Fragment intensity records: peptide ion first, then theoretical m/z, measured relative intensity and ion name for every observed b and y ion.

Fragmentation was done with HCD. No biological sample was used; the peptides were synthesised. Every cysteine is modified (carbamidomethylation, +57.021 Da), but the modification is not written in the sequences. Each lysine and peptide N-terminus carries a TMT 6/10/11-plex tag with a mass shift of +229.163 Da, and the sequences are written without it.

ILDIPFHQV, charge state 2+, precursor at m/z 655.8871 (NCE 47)
118.086 | 1 y1
246.145 | 1 y2
343.254 | 19 b1
383.204 | 3 y3
456.338 | 10 b2
571.365 | 100 b3
684.449 | 22 b4
781.502 | 5 b5
928.570 | 2 b6

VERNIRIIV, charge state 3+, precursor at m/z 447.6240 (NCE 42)
118.086 | 36 y1
231.170 | 21 y2
307.695 | 55 b3++
329.239 | 73 b1
364.716 | 100 b4++
421.258 | 61 b5++
442.295 | 18 y7++
458.281 | 55 b2
499.309 | 9 b6++
500.355 | 12 y4
506.817 | 15 y8++
613.440 | 12 y5
727.482 | 15 y6
841.509 | 9 b5

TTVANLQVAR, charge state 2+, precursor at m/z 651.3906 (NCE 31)
175.119 | 86 y1
246.156 | 6 y2
331.218 | 32 b1
345.224 | 8 y3
432.266 | 26 b2
531.334 | 37 b3
586.367 | 8 y5
602.371 | 36 b4
700.410 | 23 y6
716.414 | 100 b5
771.447 | 56 y7
829.498 | 56 b6
870.516 | 39 y8
957.557 | 79 b7
971.563 | 94 y9
1056.625 | 45 b8
1127.662 | 43 b9